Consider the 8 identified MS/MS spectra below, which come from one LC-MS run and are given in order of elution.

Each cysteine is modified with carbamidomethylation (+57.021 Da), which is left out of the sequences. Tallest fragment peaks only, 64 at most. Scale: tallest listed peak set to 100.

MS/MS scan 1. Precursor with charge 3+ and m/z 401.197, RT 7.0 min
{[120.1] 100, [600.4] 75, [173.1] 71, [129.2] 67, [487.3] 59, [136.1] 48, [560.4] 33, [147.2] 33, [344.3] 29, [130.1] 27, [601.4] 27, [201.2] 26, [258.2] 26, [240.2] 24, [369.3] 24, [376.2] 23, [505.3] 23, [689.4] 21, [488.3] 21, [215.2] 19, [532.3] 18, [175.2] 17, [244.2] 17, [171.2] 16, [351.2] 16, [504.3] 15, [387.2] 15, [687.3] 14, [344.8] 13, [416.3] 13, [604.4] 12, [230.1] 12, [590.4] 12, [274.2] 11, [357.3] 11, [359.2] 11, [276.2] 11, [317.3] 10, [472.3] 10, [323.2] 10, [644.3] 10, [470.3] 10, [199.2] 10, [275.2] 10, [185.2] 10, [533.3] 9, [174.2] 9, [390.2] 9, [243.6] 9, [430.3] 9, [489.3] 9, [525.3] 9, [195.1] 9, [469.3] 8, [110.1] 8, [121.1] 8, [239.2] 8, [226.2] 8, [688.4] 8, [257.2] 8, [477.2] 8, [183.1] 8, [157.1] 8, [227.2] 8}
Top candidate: EKEYFETQK
Confidence: high
Also possible: -
Mods: none
Species: Nitrosopumilus maritimus
Fragment annotation: y1 at 147.2, y3 at 376.2, y4 at 505.3, b2 at 258.2, b3 at 387.2, y1-H2O at 129.2, y2-H2O at 257.2, b2-H2O at 240.2, a2 at 230.1, a3 or y3-NH3 at 359.2, imm. F at 120.1, imm. Y at 136.1

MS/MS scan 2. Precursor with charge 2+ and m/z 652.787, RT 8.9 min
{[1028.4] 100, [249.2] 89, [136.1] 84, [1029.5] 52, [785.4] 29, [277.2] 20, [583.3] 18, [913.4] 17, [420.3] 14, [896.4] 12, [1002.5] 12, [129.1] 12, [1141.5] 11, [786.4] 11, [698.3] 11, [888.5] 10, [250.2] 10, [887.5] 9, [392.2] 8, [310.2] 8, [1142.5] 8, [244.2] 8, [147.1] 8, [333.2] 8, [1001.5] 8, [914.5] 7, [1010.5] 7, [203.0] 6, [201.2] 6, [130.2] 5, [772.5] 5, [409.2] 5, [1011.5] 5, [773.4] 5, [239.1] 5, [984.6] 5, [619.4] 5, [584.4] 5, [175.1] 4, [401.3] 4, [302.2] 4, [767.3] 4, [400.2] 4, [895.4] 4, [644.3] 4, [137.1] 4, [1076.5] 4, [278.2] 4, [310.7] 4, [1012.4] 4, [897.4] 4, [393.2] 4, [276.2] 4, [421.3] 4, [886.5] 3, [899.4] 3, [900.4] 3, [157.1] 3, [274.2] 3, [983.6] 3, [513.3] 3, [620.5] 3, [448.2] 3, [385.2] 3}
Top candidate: YLDQSDYSGEK
Confidence: high
Also possible: -
Mods: none
Species: Nitrosopumilus maritimus
Fragment annotation: y1 at 147.1, y2 at 276.2, y3 at 333.2, y4 at 420.3, y5 at 583.3, y6 at 698.3, y7 at 785.4, y8 at 913.4, y9 at 1028.4, y10 at 1141.5, b2 at 277.2, b3 at 392.2, y1-H2O at 129.1, y7-H2O at 767.3, y8-H2O at 895.4, y8-NH3 at 896.4, y9-H2O at 1010.5, a2 at 249.2, a9 at 1001.5, y4 isotope at 421.3, y5 isotope at 584.4, y7 isotope at 786.4, y8-NH3 isotope at 897.4, y8 isotope at 914.5, y10 isotope at 1142.5

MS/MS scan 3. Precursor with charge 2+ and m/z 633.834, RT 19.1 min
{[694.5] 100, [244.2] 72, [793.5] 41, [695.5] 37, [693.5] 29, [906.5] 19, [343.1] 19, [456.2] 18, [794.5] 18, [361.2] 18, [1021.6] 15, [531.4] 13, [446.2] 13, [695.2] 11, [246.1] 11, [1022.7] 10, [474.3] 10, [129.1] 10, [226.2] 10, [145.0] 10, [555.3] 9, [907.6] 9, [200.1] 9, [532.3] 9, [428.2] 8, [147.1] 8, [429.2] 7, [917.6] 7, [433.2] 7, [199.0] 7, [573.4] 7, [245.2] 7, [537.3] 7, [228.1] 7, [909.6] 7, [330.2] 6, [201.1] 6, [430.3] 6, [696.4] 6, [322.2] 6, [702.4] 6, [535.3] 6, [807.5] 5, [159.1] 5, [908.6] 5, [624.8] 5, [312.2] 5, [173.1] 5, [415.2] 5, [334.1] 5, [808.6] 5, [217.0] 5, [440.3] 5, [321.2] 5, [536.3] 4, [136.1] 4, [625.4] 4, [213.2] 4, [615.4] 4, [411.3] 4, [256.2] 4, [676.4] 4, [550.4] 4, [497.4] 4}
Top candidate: SGTDLVYTSVPK
Confidence: high
Also possible: -
Mods: none
Species: Nitrosopumilus maritimus
Fragment annotation: y1 at 147.1, y2 at 244.2, y4 at 430.3, y5 at 531.4, y6 at 694.5, y7 at 793.5, y8 at 906.5, y9 at 1021.6, b2 at 145.0, b3 at 246.1, b4 at 361.2, b5 at 474.3, b6 at 573.4, y1-H2O at 129.1, y2-H2O at 226.2, y6-H2O at 676.4, b3-H2O at 228.1, b4-H2O at 343.1, b5-H2O at 456.2, b6-H2O at 555.3, a5 at 446.2, imm. Y at 136.1, y7 isotope at 794.5, y8 isotope at 907.6, y9 isotope at 1022.7

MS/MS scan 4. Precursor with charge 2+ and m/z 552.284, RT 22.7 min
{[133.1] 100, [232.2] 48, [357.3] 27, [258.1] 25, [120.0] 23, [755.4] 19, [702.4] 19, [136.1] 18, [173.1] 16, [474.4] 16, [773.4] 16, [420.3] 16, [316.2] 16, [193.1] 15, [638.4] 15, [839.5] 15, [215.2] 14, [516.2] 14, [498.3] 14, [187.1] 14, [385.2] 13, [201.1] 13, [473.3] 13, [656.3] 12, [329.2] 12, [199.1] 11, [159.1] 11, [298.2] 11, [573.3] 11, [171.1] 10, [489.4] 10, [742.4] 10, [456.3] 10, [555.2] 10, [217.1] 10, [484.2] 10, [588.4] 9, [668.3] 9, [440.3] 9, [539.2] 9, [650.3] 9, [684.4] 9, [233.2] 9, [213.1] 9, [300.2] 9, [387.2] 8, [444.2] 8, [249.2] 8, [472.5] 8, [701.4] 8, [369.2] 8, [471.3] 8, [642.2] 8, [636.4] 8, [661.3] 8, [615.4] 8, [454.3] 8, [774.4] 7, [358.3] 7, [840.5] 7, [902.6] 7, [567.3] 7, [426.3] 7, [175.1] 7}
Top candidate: ADISEVSAVVN
Confidence: high
Also possible: -
Mods: none
Species: Nitrosopumilus maritimus
Fragment annotation: y1 at 133.1, y2 at 232.2, y5 at 489.4, y6 at 588.4, b2 at 187.1, b3 at 300.2, b4 at 387.2, b5 at 516.2, b6 at 615.4, b7 at 702.4, b8 at 773.4, y2-NH3 at 215.2, y5-H2O at 471.3, b4-H2O at 369.2, b5-H2O at 498.3, b7-H2O at 684.4, b8-H2O at 755.4, a2 at 159.1, b8 isotope at 774.4

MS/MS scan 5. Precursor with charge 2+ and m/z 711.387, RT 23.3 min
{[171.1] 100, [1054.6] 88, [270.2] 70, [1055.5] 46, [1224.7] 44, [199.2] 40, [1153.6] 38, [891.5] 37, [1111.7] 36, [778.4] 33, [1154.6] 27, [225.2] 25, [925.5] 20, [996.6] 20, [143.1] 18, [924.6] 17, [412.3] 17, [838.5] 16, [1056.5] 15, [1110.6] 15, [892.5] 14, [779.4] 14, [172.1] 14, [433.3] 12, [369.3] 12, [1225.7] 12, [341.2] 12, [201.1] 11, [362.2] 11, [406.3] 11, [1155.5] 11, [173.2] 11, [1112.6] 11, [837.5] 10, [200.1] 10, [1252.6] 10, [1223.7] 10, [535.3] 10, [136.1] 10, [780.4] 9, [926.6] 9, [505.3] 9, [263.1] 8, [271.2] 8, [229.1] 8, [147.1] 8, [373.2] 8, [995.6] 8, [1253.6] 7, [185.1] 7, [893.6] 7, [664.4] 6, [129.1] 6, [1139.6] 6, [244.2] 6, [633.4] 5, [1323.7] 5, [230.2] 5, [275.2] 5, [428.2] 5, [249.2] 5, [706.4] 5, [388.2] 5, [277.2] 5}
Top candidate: VVIDASGFQSTVAK
Confidence: high
Also possible: -
Mods: none
Species: Nitrosopumilus maritimus
Fragment annotation: y1 at 147.1, y5 at 505.3, y6 at 633.4, y8 at 837.5, y9 at 924.6, y10 at 995.6, y11 at 1110.6, y12 at 1223.7, b2 at 199.2, y1-H2O at 129.1, y2-NH3 at 201.1, a2 at 171.1

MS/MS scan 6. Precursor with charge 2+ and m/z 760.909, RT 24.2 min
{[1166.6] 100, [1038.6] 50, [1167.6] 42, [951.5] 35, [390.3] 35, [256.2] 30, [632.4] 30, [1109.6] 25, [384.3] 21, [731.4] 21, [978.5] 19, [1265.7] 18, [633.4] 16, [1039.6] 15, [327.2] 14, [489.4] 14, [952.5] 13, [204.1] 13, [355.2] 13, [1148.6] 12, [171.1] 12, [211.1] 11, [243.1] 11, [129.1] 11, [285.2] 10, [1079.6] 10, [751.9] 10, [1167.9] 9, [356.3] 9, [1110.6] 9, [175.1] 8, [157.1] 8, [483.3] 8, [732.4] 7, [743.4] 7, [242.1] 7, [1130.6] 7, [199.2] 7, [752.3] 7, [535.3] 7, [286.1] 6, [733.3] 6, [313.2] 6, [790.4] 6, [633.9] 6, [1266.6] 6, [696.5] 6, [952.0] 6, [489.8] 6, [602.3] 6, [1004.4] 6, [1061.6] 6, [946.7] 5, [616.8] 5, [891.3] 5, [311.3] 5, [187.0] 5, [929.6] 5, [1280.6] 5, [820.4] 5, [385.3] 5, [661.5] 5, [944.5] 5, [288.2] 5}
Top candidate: VGVVGASGYVGGETLR
Confidence: high
Also possible: -
Mods: none
Species: Nitrosopumilus maritimus
Fragment annotation: y1 at 175.1, y2 at 288.2, y6 at 632.4, y7 at 731.4, y9 at 951.5, y10 at 1038.6, y11 at 1109.6, y12 at 1166.6, y13 at 1265.7, b3 at 256.2, b4 at 355.2, b6 at 483.3, b9 at 790.4, b11 at 946.7, y12-H2O at 1148.6, a2 at 129.1, a5 at 384.3, prec-H2O^2+ at 751.9, y7 isotope at 732.4, y10 isotope at 1039.6, y11 isotope at 1110.6, y12 isotope at 1167.6, y13 isotope at 1266.6

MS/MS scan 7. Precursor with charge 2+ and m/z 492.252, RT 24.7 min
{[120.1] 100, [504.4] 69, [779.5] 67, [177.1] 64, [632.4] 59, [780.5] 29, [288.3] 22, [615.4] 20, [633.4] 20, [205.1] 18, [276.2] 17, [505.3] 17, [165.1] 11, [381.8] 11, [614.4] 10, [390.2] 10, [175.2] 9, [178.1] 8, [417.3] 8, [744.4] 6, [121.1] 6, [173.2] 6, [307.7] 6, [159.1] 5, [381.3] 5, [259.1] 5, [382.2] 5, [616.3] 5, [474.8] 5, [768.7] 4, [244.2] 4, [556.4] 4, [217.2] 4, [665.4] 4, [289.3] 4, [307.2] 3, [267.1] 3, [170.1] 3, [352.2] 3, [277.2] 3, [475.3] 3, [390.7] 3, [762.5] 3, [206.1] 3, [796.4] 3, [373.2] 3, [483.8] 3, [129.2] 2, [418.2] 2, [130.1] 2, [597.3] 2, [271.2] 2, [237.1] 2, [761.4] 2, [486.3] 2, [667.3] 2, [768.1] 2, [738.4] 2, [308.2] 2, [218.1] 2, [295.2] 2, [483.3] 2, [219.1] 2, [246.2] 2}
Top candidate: GFFQSEIR
Confidence: high
Also possible: -
Mods: none
Species: Nitrosopumilus maritimus
Fragment annotation: y1 at 175.2, y2 at 288.3, y3 at 417.3, y4 at 504.4, y5 at 632.4, y6 at 779.5, y6^2+ at 390.2, b2 at 205.1, b3 at 352.2, y4-H2O at 486.3, y5-H2O at 614.4, y5-NH3 at 615.4, y6-H2O at 761.4, y6-NH3 at 762.5, a2 at 177.1, imm. F at 120.1, y3 isotope at 418.2, y4 isotope at 505.3, y5-NH3 isotope at 616.3, y5 isotope at 633.4, y6 isotope at 780.5

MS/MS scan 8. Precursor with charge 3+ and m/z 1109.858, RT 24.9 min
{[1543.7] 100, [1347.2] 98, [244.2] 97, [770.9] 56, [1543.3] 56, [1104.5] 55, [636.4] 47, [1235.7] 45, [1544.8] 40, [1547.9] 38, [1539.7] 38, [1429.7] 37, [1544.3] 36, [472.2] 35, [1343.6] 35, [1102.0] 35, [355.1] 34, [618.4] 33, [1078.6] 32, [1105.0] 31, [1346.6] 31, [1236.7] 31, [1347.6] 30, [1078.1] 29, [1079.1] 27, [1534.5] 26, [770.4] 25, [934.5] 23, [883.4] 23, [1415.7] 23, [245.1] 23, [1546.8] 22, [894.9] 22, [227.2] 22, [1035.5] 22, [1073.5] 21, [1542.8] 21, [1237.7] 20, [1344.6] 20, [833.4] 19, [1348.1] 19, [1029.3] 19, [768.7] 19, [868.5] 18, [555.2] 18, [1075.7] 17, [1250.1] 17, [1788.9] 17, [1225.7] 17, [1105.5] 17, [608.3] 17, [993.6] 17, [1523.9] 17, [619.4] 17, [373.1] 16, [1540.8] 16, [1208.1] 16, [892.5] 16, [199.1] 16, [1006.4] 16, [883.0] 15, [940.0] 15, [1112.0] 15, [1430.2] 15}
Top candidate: IIQGSHPVGWCPVDQNPVSQHDTMGDVEPK
Confidence: fairly high
Also possible: -
Mods: only the fixed ones
Species: Nitrosopumilus maritimus
Fragment annotation: y2 at 244.2, y3 at 373.1, y4 at 472.2, y12 at 1343.6, y14 at 1539.7, y14^2+ at 770.4, y24^2+ at 1346.6, b2 at 227.2, b3 at 355.1, b6 at 636.4, b10 at 1075.7, b11 at 1235.7, b14 at 1546.8, b16 at 1788.9, b16^2+ at 894.9, y17-H2O^2+ at 940.0, b17-H2O^2+ at 934.5, a2 at 199.1, b11^2+ or b6-H2O at 618.4, b11 isotope at 1236.7, y12 isotope at 1344.6, y14 isotope at 1540.8

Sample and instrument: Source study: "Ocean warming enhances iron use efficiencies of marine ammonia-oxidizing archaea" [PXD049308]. Sample species: Nitrosopumilus maritimus SCM1. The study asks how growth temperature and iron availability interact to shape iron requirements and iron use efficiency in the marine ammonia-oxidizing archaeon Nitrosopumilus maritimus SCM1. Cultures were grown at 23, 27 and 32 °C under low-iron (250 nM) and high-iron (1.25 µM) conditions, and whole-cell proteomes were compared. Sample details: strain: SCM1; material: whole cells; medium: trace metal clean medium with 1 mM ammonia. The digesting enzyme was trypsin. The mass spectrometer was Orbitrap Fusion. Fragment masses are of low resolution, good to about 0.5 m/z.